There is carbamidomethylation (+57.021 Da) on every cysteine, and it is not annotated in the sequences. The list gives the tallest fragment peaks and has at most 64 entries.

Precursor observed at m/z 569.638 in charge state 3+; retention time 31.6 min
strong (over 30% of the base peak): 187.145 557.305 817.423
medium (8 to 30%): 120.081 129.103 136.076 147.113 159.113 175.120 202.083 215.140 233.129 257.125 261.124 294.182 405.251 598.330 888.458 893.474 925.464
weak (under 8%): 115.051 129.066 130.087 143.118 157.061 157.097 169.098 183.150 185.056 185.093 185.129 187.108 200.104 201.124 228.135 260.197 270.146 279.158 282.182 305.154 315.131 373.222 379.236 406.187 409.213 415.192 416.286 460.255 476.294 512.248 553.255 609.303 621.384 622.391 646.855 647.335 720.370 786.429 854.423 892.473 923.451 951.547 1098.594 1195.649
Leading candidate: GAQASPPPIAPYPSPTR (near certain, 99%)
Chemical formula: C77H119N21O23
Monoisotopic mass: 1705.8788 Da
Explained intensity: 35%
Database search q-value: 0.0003
Observed mass: 1705.892 Da
Stretches of unproven order: G1-A2, A4-S5, P8-I9, P15-T16
Annotation:
557.305	y5
817.423	y7
136.076	immonium Y
598.330	y11++
257.125	b3
888.458	y8
405.251	PPPI internal
175.120	y1
129.066	b2
720.370	y6
1098.594	y10
609.303	b7
409.213	y7++
279.158	y5++
512.248	b6
1195.649	y11
646.855	y12++
379.236	PPIA internal
415.192	b5
373.222	y3
460.255	y4
282.182	PIA internal

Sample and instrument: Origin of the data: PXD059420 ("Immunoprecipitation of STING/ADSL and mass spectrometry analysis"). The sample was sourced from Homo sapiens. The study looks for proteins that interact with STING under hypoxia in a breast cancer cell line, using anti-Flag immunoprecipitation of Flag-STING followed by gel separation and LC-MS/MS. It also maps phosphorylation of purified ADSL by IKKβ in an in vitro kinase assay. The sample: strain: BT-549; material: cells; genotype: Flag-STING expression; treatment: anti-Flag immunoprecipitation. enzyme=trypsin. Which instrument and fragmentation? LTQ Orbitrap Elite and HCD.